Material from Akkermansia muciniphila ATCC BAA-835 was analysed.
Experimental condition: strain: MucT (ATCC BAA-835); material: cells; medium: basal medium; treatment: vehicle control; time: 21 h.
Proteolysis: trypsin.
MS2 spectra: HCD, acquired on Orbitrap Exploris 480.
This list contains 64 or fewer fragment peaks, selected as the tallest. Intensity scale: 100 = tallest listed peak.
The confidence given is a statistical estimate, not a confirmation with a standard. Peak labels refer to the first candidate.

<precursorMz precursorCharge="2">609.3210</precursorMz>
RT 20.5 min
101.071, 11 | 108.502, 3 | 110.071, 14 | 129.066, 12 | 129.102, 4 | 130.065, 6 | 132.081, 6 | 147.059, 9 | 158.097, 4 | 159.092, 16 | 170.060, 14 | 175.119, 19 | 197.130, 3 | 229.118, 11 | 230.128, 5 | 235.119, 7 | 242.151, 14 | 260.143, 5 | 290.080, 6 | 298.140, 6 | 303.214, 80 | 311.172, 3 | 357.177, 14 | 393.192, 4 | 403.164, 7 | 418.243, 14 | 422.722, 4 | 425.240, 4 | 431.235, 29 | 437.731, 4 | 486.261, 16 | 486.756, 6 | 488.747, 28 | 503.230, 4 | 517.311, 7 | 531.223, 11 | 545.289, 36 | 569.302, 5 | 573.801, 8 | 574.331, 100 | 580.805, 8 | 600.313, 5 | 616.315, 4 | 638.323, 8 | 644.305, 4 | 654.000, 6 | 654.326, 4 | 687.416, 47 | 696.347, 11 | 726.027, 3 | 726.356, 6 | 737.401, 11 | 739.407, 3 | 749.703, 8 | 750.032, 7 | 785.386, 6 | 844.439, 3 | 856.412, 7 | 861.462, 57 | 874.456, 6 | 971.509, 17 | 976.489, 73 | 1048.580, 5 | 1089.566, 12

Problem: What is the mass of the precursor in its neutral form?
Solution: 1216.627 Da, where the mass equals 2 times (m/z − 1.00728).

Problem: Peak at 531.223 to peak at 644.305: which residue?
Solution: A gap of 113.082 fits leucine or isoleucine (L/I), residue mass 113.084.

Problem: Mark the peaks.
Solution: 101.071 is a2 | 129.066 is b2 | 175.119 is y1 | 229.118 is int LD | 242.151 is b3 | 290.080 is int DC[Propionamide] | 303.214 is y2 | 357.177 is b4 | 403.164 is int LDC[Propionamide] | 418.243 is y3 | 422.722 is y7-NH3(2+) | 431.235 is y7(2+) | 488.747 is y8(2+) | 503.230 is a5 | 517.311 is y4 | 531.223 is b5 | 545.289 is y9(2+) | 574.331 is y5 | 580.805 is y10(2+) | 600.313 is prec-H2O(2+) | 616.315 is a6 | 644.305 is b6 | 687.416 is y6 | 844.439 is y7-NH3 | 861.462 is y7 | 976.489 is y8 | 1089.566 is y9

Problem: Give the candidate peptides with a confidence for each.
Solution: GALDC[Propionamide]LGVDKR
Reliability: probable
Runners-up: none found

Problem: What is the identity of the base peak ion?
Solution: m/z 574.331: y5, the last 5 residues (GVDKR), charge 1+.

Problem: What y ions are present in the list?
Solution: y1, y2, y3, y4, y5, y6, y7, y8, y9 and y10.